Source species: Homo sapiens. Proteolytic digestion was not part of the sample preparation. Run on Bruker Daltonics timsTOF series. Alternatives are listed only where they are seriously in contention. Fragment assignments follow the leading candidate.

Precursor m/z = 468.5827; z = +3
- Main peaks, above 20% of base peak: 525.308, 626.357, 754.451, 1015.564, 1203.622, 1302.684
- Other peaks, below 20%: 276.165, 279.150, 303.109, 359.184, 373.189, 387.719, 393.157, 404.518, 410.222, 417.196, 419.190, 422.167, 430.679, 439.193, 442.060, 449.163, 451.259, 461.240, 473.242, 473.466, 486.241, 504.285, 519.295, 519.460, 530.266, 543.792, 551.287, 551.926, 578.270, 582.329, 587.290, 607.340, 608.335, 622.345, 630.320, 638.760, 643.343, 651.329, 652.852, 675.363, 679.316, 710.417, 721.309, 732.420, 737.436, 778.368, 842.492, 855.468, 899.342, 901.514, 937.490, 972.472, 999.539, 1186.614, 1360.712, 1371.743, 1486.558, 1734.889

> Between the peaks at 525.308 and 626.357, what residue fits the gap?
The step is 101.049; threonine (T) has residue mass 101.048 and matches it.

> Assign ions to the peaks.
525.308 = y5, 626.357 = y6, 754.451 = y7, 901.514 = y8, 451.259 = y8 2+, 1015.564 = y9, 1203.622 = y11, 1302.684 = y12, 778.368 = b7, 608.335 = y6-H2O, 737.436 = y7-NH3, 1186.614 = y11-NH3, 643.343 = y12-NH3 2+, 276.165 = internal FK, 303.109 = internal GMN, 393.157 = internal MNF

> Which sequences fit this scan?
TVGMNFKTPRGPV (0.99)

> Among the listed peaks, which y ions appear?
y5, y6, y7, y8, y9, y11 and y12.

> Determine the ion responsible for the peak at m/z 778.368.
It is b7 at m/z 778.368: the first 7 residues (TVGMNFK), charge 1+.